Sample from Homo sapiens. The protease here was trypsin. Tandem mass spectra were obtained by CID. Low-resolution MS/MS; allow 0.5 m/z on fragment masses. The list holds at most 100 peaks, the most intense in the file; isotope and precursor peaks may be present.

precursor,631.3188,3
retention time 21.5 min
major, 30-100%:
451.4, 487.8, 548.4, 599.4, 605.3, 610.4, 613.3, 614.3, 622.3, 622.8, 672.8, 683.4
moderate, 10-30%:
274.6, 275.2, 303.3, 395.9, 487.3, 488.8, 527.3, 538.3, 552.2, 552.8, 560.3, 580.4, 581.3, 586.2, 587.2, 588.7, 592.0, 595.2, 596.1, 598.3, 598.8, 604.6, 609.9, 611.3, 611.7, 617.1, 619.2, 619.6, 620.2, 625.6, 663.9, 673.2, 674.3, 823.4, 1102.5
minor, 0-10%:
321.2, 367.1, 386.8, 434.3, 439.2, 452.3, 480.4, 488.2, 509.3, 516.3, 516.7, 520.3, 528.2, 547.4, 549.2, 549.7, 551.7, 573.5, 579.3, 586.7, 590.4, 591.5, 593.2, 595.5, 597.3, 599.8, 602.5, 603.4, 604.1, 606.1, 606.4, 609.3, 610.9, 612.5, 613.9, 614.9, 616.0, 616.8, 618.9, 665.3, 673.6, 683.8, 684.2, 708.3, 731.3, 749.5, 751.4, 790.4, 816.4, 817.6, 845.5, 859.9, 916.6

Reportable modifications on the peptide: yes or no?
Yes, the peptide is modified: a TMTpro tag on K18.

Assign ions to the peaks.
- y2, 548.4
- y3, 605.3
- y1, 451.4
- y12^2+, 683.4
- b16^2+, 672.8
- precursor-H2O^3+, 625.6
- b14^2+, 580.4
- b6, 527.3
- b12^2+, 487.3
- y5^2+, 395.9
- b13, 1102.5
- y9^2+, 552.8
- y5, 790.4
- y1-NH3, 434.3
- y1 isotope, 452.3
- y2 isotope, 549.2
- b6-H2O, 509.3
- b13^2+, 551.7
- b10, 845.5
- b6 isotope, 528.2

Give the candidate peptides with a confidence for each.
NQGGGLSSSGAGEGQGPK[TMTpro] (prob. 0.99)

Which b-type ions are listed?
b6, b10, b12, b13, b14 and b16.